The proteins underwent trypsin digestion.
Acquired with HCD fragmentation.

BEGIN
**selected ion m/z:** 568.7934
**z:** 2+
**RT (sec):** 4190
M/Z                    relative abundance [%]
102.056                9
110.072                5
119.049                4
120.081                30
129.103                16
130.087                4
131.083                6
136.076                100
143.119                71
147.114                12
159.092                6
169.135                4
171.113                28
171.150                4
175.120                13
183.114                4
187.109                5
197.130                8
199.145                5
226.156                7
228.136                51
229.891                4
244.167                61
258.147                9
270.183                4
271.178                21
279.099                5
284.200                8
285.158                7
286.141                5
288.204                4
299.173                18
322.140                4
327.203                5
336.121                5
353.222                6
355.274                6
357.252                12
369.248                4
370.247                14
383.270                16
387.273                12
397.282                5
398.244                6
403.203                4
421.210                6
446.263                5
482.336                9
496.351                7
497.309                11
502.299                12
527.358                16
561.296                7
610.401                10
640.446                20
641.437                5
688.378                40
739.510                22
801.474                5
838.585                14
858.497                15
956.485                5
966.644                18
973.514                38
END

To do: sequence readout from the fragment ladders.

For the precursor at m/z 568.7934 in charge state 2+, the neutral mass is 1135.572 Da.

Stepping through the y ions from the C-terminus, beginning from water plus a proton (19.018):
y1 175.120: +156.102 = R
y2 288.204: +113.084 = L/I
y3 387.273: +99.069 = V
y4 502.299: +115.026 = D
y5 688.378: +186.079 = W
y6 801.474: +113.096 = L/I
y7 858.497: +57.023 = G
y8 973.514: +115.017 = a gap consistent with D
Step from the final y ion to the whole peptide (MH+): 163.07 = Y

Starting from a proton (1.007), the b series reads from the N-terminus:
b2 279.099: +278.092 = a gap consistent with D + Y, or F + M, or M + M(+15.99)
b3 336.121: +57.022 = G

From these steps alone: Y<115.017>GLWDVLR. Read L as L or I.

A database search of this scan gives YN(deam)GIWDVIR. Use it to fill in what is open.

Gap 115.017 -> N(deam) (115.027)
Whole peptide: calculated 1135.566 Da, measured 1135.572.

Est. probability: 0.99
Interpreted peaks:
* 175.120 = y1
* 288.204 = y2
* 387.273 = y3
* 502.299 = y4
* 688.378 = y5
* 801.474 = y6
* 858.497 = y7
* 973.514 = y8
* 279.099 = b2
* 336.121 = b3
* 271.178 = y2-NH3
* 370.247 = y3-NH3
* 956.485 = y8-NH3
* 286.141 = int N(deam)GI
* 136.076 = Y immonium
* 159.092 = W immonium